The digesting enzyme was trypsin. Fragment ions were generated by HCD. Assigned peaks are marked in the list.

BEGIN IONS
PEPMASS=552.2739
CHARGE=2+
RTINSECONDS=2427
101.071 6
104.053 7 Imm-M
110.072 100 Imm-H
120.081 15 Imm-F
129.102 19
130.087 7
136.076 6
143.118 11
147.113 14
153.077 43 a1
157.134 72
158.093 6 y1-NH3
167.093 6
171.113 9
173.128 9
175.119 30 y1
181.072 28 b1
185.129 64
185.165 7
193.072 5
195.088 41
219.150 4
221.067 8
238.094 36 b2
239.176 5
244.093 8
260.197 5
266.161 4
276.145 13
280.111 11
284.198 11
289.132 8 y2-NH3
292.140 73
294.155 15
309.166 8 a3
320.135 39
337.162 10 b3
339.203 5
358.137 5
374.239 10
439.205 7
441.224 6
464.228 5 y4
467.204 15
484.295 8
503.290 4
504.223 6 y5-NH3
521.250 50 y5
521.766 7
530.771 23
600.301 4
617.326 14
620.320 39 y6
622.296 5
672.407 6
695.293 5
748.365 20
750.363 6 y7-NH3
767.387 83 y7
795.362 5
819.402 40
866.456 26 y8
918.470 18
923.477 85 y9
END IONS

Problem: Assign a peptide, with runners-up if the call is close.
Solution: [Carbamyl]-HGVFVGSAMR (99%)
Probable co-eluting peptide: ALVAMNENLK, charge 2, m/z 551.80; its peaks: 147.113 (y1) | 185.129 (b2) | 260.197 (y2) | 284.198 (b3) | 374.239 (y3) | 617.326 (y5) | 748.365 (y6) | 819.402 (y7) | 918.470 (y8)